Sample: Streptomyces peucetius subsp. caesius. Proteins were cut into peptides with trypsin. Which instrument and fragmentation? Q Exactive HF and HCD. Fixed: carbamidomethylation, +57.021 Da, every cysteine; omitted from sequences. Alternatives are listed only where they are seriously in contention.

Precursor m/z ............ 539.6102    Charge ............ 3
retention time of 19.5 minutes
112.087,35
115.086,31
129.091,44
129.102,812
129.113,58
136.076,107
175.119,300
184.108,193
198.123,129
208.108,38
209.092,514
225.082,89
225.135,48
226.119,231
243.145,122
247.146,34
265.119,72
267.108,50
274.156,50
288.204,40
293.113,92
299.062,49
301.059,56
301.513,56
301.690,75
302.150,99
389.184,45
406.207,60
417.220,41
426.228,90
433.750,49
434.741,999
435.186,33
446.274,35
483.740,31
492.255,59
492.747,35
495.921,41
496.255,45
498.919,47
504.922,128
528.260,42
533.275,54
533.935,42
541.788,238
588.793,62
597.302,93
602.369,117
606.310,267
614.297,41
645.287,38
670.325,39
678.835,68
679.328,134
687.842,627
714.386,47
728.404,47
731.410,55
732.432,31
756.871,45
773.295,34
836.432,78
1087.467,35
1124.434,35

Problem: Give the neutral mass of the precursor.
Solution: Evaluating 3 × (m/z − 1.00728) gives 1615.809 Da.

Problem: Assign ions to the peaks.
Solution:
y1: 175.12
y2: 288.20
y5: 602.37
y5++: 301.69
y6: 731.41
y7++: 434.74
y8++: 492.26
y9++: 541.79
y10++: 606.31
y11++: 687.84
b2: 243.15
b3: 406.21
y6-NH3: 714.39
y7-NH3++: 426.23
y8-NH3++: 483.74
y9-NH3++: 533.28
y10-H2O++: 597.30
y11-H2O++: 678.84
y11-NH3++: 679.33
b2-H2O: 225.14
b2-NH3: 226.12
b3-NH3: 389.18
precursor-NH3+++: 533.94
internal-YE-CO: 265.12
internal-HE: 267.11
internal-YE: 293.11
imm. R-NH3: 112.09
imm. R: 129.11
imm. Y: 136.08

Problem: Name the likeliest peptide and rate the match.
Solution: NKYEVDHETGRIR - 99%

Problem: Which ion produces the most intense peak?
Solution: The peak at m/z 434.741 is y7++: the last 7 residues (HETGRIR), charge 2+.

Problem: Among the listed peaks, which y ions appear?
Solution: y1, y2, y5, y6, y7, y8, y9, y10 and y11.